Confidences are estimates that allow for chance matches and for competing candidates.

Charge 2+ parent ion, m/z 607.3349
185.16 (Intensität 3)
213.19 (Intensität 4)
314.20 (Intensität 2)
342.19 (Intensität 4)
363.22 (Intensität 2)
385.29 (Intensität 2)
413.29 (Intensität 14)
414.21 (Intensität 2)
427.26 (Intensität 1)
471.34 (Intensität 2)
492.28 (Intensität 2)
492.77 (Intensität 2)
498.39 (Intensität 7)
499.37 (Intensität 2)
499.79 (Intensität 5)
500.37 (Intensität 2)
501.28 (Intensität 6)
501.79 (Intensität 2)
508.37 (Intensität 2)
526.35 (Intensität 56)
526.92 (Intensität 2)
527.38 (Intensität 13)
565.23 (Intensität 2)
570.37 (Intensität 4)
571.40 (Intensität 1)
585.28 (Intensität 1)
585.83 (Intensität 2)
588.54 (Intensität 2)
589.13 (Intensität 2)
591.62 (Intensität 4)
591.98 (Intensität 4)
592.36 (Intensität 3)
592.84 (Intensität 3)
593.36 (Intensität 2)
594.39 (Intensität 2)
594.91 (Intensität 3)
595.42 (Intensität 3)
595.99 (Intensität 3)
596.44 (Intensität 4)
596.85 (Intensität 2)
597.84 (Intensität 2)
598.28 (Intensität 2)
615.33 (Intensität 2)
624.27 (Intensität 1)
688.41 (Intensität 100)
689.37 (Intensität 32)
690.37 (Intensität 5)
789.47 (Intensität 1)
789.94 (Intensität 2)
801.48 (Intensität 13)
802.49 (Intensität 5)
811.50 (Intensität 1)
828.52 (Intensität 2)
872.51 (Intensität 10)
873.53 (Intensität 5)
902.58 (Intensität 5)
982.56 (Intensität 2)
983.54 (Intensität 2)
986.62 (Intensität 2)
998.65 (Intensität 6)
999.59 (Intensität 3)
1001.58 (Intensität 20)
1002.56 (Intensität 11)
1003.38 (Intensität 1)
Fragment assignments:
y3 363.22
y6 688.41
y7 801.48
y8 872.51
y9 1001.58
y9 2+ 501.28
b2 213.19
b3 342.19
b4 413.29
b5 526.35
b9 982.56
y9-H2O 983.54
a2 185.16
a3 314.20
a5 498.39
a6 595.42
b4 M+1 414.21
y6 M+1 689.37
y7 M+1 802.49
y8 M+1 873.53
y9 M+1 1002.56
Candidate peptides:
1. VIEALPDLMGR, near certain, 99%
Mods: none
Formula: C53H92N14O16S
Error: +1.3 ppm
Matched intensity: 73%
Cleavages seen: 6 of 10
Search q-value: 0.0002
Protein: Fructosamine kinase (Blon_1150, B7GR10)
Protein's organism: Bifidobacterium longum
Precursor neutral mass: 1212.655 Da

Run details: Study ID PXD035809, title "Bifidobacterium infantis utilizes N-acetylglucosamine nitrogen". The study's record names Bifidobacterium longum subsp. infantis and Bifidobacterium longum subsp. infantis ATCC 15697 = JCM 1222 = DSM 20088. The study tests whether Bifidobacterium longum subsp. infantis can use the nitrogen in N-acetylglucosamine (NAG), an amino sugar residue of human milk oligosaccharides, as a nitrogen source. The type strain was grown in modified MRS with complex nitrogen, L-cysteine only, or L-cysteine plus NAG, in triplicate. Some cultures carried 15N-labeled NAG or 15N-labeled L-cysteine so that incorporation into the proteome could be tracked and compared. Proteolysis: trypsin. The data come from Orbitrap Fusion. Fragments were measured at unit resolution, so match them within 0.5 m/z.